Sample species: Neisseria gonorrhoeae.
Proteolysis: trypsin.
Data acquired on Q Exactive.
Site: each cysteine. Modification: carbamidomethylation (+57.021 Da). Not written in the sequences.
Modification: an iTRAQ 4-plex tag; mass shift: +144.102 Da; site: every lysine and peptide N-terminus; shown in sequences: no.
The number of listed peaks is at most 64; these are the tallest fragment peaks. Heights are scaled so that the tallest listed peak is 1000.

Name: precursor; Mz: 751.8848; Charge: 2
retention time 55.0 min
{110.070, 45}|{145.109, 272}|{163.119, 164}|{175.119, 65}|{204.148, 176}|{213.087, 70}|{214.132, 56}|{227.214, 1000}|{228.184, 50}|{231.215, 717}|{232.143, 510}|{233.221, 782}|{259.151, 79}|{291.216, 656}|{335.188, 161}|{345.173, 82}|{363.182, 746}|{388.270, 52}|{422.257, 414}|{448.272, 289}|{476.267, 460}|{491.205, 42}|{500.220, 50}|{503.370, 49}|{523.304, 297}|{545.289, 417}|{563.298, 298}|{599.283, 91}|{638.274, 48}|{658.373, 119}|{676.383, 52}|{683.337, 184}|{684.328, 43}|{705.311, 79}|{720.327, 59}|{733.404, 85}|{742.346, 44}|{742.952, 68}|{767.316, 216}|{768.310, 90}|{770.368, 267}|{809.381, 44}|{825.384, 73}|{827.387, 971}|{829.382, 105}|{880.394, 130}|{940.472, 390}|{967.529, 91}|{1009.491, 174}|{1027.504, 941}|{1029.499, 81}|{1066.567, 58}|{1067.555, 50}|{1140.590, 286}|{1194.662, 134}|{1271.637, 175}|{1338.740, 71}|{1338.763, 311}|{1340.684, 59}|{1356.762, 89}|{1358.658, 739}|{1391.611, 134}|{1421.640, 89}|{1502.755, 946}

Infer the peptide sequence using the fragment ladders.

Converting the precursor at m/z 751.8848 (2+) to neutral mass gives 1501.755 Da.

With water plus a proton (19.018) as the starting point, the y ladder from the C-terminus reads:
y1 291.216: +272.198 = K(+144.10)
y2 422.257: +131.041 = M
y3 523.304: +101.047 = T
y4 683.337: +160.033 = C(+57.02)
y5 770.368: +87.031 = S
y6 827.387: +57.019 = G
y7 940.472: +113.085 = L/I
y8 1027.504: +87.032 = S
y9 1140.590: +113.086 = L/I
y10 1271.637: +131.047 = M
From the last y ion to the whole peptide (MH+): 231.13 = S with the terminal +144.10

b-ion series, N-terminus onward, starting at 1.007 (a proton):
b1 232.143: +231.136 = S with the terminal +144.10
b2 363.182: +131.039 = M
b3 476.267: +113.085 = L/I
b4 563.298: +87.031 = S
b5 676.383: +113.085 = L/I
b6 733.404: +57.021 = G

SMISLGSCTMK matches; calculated mass 1501.755 Da. These steps cannot tell L from I.

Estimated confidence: 0.99
Assignments:
mz,ion
145.11,cleaved tag
204.15,a(1)
232.14,b(1)
291.22,y(1)
335.19,a(2)
345.17,b(2)-H2O
363.18,b(2)
422.26,y(2)
448.27,a(3)
476.27,b(3)
523.30,y(3)
545.29,b(4)-H2O
563.30,b(4)
658.37,b(5)-H2O
676.38,b(5)
683.34,y(4)
733.40,b(6)
770.37,y(5)
809.38,y(6)-H2O
827.39,y(6)
940.47,y(7)
1009.49,y(8)-H2O
1027.50,y(8)
1140.59,y(9)
1271.64,y(10)